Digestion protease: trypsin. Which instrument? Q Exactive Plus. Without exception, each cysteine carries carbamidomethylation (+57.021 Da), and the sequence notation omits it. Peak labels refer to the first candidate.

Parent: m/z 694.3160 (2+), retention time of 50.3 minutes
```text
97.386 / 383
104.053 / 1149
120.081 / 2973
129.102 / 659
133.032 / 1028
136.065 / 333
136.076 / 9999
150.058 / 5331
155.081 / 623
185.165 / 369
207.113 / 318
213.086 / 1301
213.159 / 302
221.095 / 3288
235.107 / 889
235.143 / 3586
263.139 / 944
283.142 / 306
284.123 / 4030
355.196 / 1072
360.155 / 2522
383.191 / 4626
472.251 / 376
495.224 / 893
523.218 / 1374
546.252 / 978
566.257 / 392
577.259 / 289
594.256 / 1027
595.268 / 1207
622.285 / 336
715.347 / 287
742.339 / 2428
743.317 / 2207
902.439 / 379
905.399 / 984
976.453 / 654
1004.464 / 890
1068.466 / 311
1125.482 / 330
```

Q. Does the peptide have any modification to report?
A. No reportable modification.

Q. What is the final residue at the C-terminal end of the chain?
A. The residue is methionine (M).

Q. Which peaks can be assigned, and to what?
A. 150.058 -> y1, 221.095 -> y2, 743.317 -> y6, 1125.482 -> y10, 263.139 -> b2, 546.252 -> b5, 1004.464 -> b9, 235.143 -> a2, 155.081 -> internal PG, 207.113 -> internal YA-CO, 213.086 -> internal PD, 235.107 -> internal YA, 284.123 -> internal PGE, 360.155 -> internal PDF, 383.191 -> internal VPGE, 523.218 -> internal PDFY, 594.256 -> internal PDFYA, 595.268 -> internal PGEVPD, 104.053 -> immonium M, 120.081 -> immonium F, 136.076 -> immonium Y

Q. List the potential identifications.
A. {"YVPGEVPDFYAM": "confident, 99%"}

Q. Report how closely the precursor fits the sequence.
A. A theoretical m/z of 694.3156 puts the error at +0.6 ppm.

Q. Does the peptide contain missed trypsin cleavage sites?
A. None.

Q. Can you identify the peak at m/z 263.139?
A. mz=263.139; ion=b2; description=the first 2 residues (YV), charge 1+

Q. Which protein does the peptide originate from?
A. Neuropeptide (NEZAVI_LOCUS15864, A0A9P0HV58), residues 20 to 31; it is shared, with other genes numbering 1.